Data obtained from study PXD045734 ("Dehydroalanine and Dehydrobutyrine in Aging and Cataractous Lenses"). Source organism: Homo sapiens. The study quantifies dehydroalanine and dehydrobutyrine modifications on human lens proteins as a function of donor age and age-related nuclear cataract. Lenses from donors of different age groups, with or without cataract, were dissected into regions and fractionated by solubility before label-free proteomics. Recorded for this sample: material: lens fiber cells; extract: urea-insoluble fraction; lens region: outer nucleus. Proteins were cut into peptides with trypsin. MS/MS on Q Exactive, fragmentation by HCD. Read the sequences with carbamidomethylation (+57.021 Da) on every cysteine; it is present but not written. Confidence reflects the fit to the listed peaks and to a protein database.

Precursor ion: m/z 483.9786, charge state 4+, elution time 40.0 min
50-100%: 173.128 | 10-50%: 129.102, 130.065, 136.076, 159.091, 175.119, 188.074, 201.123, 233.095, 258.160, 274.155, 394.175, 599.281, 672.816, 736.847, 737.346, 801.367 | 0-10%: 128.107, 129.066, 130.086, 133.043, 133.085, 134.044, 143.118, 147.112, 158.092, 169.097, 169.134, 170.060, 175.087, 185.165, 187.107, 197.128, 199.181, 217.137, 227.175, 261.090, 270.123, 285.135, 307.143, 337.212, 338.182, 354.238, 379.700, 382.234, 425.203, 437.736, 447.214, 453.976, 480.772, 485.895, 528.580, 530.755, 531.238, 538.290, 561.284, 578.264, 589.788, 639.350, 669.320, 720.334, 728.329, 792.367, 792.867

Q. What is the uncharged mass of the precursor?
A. Computed: 1931.885 Da. Method: (m/z − 1.00728) × 4.

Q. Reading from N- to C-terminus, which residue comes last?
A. Lysine [K].

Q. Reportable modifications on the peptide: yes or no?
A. Nope.

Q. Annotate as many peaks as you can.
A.
147.112 y1 +K
307.143 y2 +C
394.175 y3 +S
531.238 y4 +H
530.755 y8²⁺
599.281 y9²⁺ +H
672.816 y10²⁺ +F
736.847 y11²⁺ +Q
801.367 y12²⁺ +E
578.264 y13³⁺ +M
201.123 b2 +SI
129.102 y1-H2O
130.086 y1-NH3
728.329 y11-NH3²⁺
792.367 y12-H2O²⁺
173.128 a2
338.182 int. IHS
133.043 imm. C(cam)
737.346 y11²⁺ M+1
792.867 y12-H2O²⁺ M+1

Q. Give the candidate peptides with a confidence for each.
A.
- SIMEQFHMREIHSCK [almost certain]

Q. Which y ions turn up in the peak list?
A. y1, y2, y3, y4, y8, y9, y10, y11, y12 and y13.